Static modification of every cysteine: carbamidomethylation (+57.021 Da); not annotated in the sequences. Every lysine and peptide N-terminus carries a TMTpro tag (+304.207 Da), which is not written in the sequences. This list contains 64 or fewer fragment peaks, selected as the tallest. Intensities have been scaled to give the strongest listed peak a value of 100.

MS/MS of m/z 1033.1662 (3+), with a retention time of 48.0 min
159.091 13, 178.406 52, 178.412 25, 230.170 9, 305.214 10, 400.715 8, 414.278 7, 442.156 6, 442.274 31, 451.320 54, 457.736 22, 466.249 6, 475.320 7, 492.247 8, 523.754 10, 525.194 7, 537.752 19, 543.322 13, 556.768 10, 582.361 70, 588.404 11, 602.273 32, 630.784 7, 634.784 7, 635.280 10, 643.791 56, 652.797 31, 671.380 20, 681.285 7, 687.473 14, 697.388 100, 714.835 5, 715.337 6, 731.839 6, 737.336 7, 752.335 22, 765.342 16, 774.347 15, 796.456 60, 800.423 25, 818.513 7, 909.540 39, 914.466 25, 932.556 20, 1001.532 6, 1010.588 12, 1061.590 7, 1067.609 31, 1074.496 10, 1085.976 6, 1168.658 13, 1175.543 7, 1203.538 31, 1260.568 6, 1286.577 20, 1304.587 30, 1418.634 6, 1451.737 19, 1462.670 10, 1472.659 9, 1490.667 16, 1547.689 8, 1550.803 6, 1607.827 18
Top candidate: HTQENCETWGVN[-17.0265]GETGTLVDMK (moderate)
Matched peaks: [(159.091, "immonium W"), (305.214, "tag ion"), (400.715, "b4++"), (414.278, "a1"), (442.274, "b1"), (451.320, "y1"), (457.736, "b5++"), (537.752, "b6++"), (543.322, "b2"), (582.361, "y2"), (602.273, "b7++"), (643.791, "b8-H2O++"), (652.797, "b8++"), (671.380, "b3"), (697.388, "y3"), (765.342, "b10-H2O++"), (774.347, "b10++"), (796.456, "y4"), (800.423, "b4"), (909.540, "y5"), (914.466, "b5"), (1010.588, "y6"), (1067.609, "y7"), (1074.496, "b6"), (1085.976, "b17-H2O++"), (1168.658, "y8"), (1175.543, "a7"), (1203.538, "b7"), (1286.577, "b8-H2O"), (1304.587, "b8"), (1451.737, "y11"), (1462.670, "a9"), (1472.659, "b9-H2O"), (1490.667, "b9"), (1547.689, "b10"), (1550.803, "y12"), (1607.827, "y13")]

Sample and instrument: The biological material was derived from Homo sapiens. The sample: strain: HCT116; material: cell lysate; extract: soluble fraction after 48-58 °C heat gradient; multiplexed treatments: water control, O-acetyl-ADP-ribose, ADP-ribose, nicotinamide, NAD, AMP (1 mM each). Digestion protease: trypsin. Which instrument and fragmentation? Orbitrap Fusion Lumos and HCD.